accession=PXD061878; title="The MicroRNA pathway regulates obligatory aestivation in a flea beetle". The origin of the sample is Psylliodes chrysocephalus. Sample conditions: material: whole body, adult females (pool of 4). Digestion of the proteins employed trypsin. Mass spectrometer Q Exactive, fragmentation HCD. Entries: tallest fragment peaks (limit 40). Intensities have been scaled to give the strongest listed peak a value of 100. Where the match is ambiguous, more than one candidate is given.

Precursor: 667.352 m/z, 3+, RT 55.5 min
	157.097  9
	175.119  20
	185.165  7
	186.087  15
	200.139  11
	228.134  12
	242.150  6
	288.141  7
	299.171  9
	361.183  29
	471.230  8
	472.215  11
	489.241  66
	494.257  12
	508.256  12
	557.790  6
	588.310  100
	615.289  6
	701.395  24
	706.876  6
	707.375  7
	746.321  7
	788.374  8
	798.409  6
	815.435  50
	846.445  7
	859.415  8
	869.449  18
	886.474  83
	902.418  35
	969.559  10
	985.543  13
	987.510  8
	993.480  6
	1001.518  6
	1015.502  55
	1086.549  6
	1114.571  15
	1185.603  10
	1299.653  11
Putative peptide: GVMLSHYNLVANLVQGER 99%
Mods: none | Elemental formula: C87H142N26O26S | Intensity explained: 89% | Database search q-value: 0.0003 | Protein match: Luciferin 4-monooxygenase (PSYICH_LOCUS7509, A0A9P0CUF8) | Position in protein: 257-274 | Organism: Psylliodes chrysocephalus | Residues the ladder does not order: G1-V2, L4-Y7, G16-E17
Interpreted peaks:
157.097	b2
175.119	y1
186.087	int. AN
200.139	int. NL-CO
228.134	int. NL
288.141	b3
299.171	int. ANL
361.183	y3
471.230	y4-H2O
472.215	y4-NH3
489.241	y4
508.256	b9++
557.790	b10++
588.310	y5
701.395	y6
706.876	b13++
707.375	b13++ isotope
788.374	b7
798.409	y7-NH3
815.435	y7
869.449	y8-NH3
886.474	y8
902.418	b8
985.543	y9
987.510	a9
1015.502	b9
1114.571	b10
1185.603	b11
1299.653	b12